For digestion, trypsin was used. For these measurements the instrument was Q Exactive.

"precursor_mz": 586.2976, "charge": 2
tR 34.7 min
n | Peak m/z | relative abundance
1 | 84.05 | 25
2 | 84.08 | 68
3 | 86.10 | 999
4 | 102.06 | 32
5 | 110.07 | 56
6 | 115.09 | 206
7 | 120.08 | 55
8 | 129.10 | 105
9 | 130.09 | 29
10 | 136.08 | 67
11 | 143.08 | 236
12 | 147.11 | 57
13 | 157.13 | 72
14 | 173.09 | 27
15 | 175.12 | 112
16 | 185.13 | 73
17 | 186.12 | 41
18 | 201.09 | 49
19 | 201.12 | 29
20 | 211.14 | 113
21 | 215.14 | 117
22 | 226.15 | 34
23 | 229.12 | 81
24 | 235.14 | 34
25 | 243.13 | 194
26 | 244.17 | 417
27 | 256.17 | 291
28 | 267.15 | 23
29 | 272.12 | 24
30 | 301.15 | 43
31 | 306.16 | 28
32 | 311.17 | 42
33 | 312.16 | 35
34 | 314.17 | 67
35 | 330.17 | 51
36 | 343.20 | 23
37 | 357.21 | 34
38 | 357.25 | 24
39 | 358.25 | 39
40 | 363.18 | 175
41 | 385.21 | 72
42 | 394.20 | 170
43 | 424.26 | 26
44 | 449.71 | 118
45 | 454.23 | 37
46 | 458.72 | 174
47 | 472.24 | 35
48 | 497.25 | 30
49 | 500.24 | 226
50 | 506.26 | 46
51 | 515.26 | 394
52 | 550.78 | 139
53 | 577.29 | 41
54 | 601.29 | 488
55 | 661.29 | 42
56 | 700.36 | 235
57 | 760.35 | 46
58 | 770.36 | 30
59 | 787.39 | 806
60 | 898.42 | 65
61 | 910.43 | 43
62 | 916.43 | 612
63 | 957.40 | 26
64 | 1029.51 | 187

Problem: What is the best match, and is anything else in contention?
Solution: AALESVTHGMR (0.99)

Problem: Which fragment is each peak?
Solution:
  175.12 y1
  306.16 y2
  363.18 y3
  500.24 y4
  601.29 y5
  301.15 y5 2+
  700.36 y6
  787.39 y7
  394.20 y7 2+
  916.43 y8
  458.72 y8 2+
  1029.51 y9
  515.26 y9 2+
  550.78 y10 2+
  143.08 b2
  256.17 b3
  385.21 b4
  472.24 b5
  770.36 y7-NH3
  898.42 y8-H2O
  449.71 y8-H2O 2+
  506.26 y9-H2O 2+
  454.23 b5-H2O
  115.09 a2
  357.21 a4
  577.29 p-H2O 2+
  157.13 internal AL-CO
  185.13 internal AL
  201.12 internal VT
  215.14 internal LE-CO
  243.13 internal LE
  312.16 internal LES-H2O
  314.17 internal ALE
  330.17 internal LES
  84.05 Imm-E-H2O
  86.10 Imm-L/I
  102.06 Imm-E
  110.07 Imm-H

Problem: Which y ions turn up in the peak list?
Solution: y1, y2, y3, y4, y5, y6, y7, y8, y9 and y10.

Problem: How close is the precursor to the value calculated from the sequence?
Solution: Error -0.8 ppm vs. calculated m/z 586.2980.

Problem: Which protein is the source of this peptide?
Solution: Ribose-5-phosphate isomerase A (rpiA, A0ABX6EL41, Methylocystis rosea), residues 27 to 37.

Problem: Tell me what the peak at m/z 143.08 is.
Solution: mz=143.08; ion=b2; description=the first 2 residues (AA), charge 1+